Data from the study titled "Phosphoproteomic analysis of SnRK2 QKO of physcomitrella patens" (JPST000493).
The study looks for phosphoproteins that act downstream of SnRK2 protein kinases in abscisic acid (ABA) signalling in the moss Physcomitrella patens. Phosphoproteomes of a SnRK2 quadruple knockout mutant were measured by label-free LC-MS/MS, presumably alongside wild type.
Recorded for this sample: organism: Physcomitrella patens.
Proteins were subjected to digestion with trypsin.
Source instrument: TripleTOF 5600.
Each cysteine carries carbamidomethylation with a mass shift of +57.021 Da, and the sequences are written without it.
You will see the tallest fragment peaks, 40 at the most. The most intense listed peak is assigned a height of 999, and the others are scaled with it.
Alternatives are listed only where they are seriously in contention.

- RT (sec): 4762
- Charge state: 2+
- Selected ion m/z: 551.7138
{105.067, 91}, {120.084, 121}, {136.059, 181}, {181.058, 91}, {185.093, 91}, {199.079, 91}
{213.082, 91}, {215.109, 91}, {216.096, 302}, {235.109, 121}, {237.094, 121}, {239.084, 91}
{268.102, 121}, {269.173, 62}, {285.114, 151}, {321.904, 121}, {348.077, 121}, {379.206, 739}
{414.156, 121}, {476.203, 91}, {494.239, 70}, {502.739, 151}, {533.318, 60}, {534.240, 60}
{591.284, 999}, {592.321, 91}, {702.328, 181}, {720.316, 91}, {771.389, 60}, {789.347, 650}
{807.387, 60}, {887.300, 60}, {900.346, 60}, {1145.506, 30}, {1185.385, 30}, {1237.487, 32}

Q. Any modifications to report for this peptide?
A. Yes. What should be reported: phosphorylation on S3.

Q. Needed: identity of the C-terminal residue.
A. Arginine, written R.

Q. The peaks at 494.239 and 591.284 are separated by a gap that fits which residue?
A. The spacing of 97.045 matches proline (P), whose residue mass is 97.053.

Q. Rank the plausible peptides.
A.
1. SQS[Phospho]EPDFGR (0.99)

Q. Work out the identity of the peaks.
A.
  379.206 y3
  494.239 y4
  591.284 y5
  216.096 b2
  702.328 y6-H2O
  789.347 y7-H3PO4
  285.114 b3-H3PO4
  414.156 b4-H3PO4
  120.084 imm. F

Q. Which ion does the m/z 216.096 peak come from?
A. The annotation at m/z 216.096 is b2, which stands for the first 2 residues (SQ), charge 1+.

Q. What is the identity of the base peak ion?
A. Peak m/z 591.284 -> y5: the last 5 residues (PDFGR), charge 1+.

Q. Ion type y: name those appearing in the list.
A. y3, y4 and y5.

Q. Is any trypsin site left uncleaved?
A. No site was missed.